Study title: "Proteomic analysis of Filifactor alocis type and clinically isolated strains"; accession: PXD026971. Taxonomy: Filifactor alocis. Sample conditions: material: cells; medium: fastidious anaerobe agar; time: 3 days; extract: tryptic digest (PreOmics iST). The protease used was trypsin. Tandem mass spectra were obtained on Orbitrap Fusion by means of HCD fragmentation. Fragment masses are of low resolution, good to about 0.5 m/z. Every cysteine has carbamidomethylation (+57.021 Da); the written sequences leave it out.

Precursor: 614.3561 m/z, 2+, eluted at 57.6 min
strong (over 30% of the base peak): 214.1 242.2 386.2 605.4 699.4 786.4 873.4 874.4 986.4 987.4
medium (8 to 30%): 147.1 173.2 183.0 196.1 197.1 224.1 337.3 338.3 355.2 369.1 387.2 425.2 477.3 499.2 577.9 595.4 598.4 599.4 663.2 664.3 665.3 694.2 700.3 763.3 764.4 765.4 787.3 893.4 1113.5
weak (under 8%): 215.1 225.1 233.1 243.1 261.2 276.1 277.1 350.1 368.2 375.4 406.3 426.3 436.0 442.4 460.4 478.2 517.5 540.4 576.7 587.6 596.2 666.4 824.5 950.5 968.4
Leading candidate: QLISSTVIPNR - very strong, 99%
Modified residues: none | Formula: C53H94N16O17 | Error: -0.5 ppm | Intensity explained: 69% | Bonds covered: 7 of 10 | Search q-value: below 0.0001 | Source protein: DNA-directed RNA polymerase subunit beta (rpoB, E8RK56) | Residues: 163-173 | Species: Filifactor alocis | Measured neutral mass: 1226.698 Da
Fragment matches: 386.2 (y3+ +PNR) | 499.2 (y4+ +I) | 598.4 (y5+ +V) | 699.4 (y6+ +T) | 350.1 (y6++) | 786.4 (y7+ +S) | 873.4 (y8+ +S) | 986.4 (y9+ +I) | 242.2 (b2+ +QL) | 355.2 (b3+ +I) | 368.2 (y3-H2O+) | 369.1 (y3-NH3+) | 968.4 (y9-H2O+) | 224.1 (b2-H2O+) | 337.3 (b3-H2O+) | 425.2 (b4-NH3+) | 824.5 (b8-H2O+) | 214.1 (a2+) | 605.4 (precursor-H2O++) | 387.2 (y3+ 13C) | 426.3 (b4-NH3+ 13C) | 599.4 (y5+ 13C) | 700.3 (y6+ 13C) | 787.3 (y7+ 13C) | 874.4 (y8+ 13C) | 987.4 (y9+ 13C)